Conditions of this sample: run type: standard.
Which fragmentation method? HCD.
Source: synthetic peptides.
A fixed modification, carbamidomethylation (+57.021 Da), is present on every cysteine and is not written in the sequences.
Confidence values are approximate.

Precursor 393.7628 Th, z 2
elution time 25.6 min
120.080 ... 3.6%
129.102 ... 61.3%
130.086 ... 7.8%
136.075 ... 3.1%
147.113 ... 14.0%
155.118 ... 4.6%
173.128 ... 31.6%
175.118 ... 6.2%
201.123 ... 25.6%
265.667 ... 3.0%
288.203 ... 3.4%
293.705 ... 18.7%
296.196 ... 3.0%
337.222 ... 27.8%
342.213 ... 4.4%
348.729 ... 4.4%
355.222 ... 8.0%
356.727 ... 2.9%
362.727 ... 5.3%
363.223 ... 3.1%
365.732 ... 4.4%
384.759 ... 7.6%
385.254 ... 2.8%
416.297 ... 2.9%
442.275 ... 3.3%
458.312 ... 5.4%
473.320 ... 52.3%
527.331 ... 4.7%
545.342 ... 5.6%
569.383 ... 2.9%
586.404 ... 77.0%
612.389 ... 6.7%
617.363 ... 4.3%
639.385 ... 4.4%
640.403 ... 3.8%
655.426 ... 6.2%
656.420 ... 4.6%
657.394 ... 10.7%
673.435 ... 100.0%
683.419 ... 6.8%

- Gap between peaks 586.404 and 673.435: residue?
  The gap is 87.031, which matches serine (S), residue mass 87.032.

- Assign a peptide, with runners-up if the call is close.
  LSLGRIK (prob. 99%)

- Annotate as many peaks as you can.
  129.102 (y1-H2O) | 130.086 (y1-NH3) | 147.113 (y1) | 173.128 (a2) | 201.123 (b2) | 293.705 (y5(2+)) | 296.196 (b3-H2O) | 337.222 (y6(2+)) | 384.759 (prec-H2O(2+)) | 385.254 (prec-NH3(2+)) | 416.297 (y3) | 473.320 (y4) | 527.331 (b5) | 586.404 (y5) | 655.426 (y6-H2O) | 673.435 (y6)

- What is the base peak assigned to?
  The peak at m/z 673.435 belongs to y6, i.e. the last 6 residues (SLGRIK), charge 1+.

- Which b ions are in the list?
  b2 and b5.